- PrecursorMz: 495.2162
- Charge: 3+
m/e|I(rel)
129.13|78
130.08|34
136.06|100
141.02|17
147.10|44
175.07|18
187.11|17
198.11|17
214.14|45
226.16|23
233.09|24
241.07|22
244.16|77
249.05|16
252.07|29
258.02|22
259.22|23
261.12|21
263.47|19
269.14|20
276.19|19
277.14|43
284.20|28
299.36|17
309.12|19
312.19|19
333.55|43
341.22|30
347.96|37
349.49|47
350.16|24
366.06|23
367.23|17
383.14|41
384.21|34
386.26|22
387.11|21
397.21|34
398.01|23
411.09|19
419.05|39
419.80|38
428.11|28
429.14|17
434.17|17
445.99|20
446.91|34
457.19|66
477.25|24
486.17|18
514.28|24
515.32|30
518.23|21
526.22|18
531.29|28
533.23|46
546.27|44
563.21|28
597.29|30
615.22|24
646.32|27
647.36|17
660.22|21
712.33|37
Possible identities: {"KAEGAGT(ph)EEEGTPK": "uncertain", "KAEGAGTEEEGT(ph)PK": "outside chance"}
The site of the modification is ambiguous.
Source protein: Brain acid soluble protein 1 (Basp1, Q91XV3) | Protein's organism: Mus musculus
Assignments (top candidate):
y1 +K: 147.10
y2 +P: 244.16
y5 +EGT: 531.29
y6 +E: 660.22
b4: 386.26
b5 +A: 457.19
b7++ +GT(ph): 347.96
y1-H2O: 129.13
y2-H2O: 226.16
b3-NH3: 312.19
b7-H3PO4++: 299.36
b6 or y9++: 514.28

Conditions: The sample analysed here came from Mus musculus. Data were collected on Orbitrap Fusion Lumos. Fragment tolerance: 0.5 m/z.